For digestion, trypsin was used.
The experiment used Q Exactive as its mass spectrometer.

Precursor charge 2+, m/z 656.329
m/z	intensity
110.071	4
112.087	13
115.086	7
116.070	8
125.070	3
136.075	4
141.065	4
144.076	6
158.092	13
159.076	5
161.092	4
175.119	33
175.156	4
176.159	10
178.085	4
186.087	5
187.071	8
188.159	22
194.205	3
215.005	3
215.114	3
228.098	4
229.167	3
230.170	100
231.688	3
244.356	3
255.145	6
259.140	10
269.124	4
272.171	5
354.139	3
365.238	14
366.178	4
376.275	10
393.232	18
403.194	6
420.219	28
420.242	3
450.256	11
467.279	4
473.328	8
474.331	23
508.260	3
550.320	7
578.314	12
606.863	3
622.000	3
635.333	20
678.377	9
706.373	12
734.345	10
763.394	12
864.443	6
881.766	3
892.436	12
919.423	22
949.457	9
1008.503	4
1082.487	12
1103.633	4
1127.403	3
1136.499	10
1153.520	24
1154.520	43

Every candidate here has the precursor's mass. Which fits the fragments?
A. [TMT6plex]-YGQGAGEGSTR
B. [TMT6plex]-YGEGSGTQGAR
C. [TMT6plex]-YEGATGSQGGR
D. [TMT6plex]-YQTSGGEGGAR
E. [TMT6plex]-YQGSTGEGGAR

A

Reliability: 0.99
Assignments: {"intact tag": 230.170, "y(1)": 175.119, "y(4)": 420.219, "y(10)": 919.423, "b(4)": 635.333, "b(1)": 393.232, "a(1)": 365.238, "y(1)-NH3": 158.092, "imm(R-NH3)": 112.087, "b(6)": 763.394, "b(7)": 892.436, "b(3)": 578.314, "b(5)": 706.373, "b(2)": 450.256, "y(2)-NH3": 259.140, "y(8)": 734.345, "a(5)": 678.377, "b(8)": 949.457, "a(3)": 550.320, "y(4)-NH3": 403.194, "a(7)": 864.443, "int. GAG": 186.087, "imm(Y)": 136.075}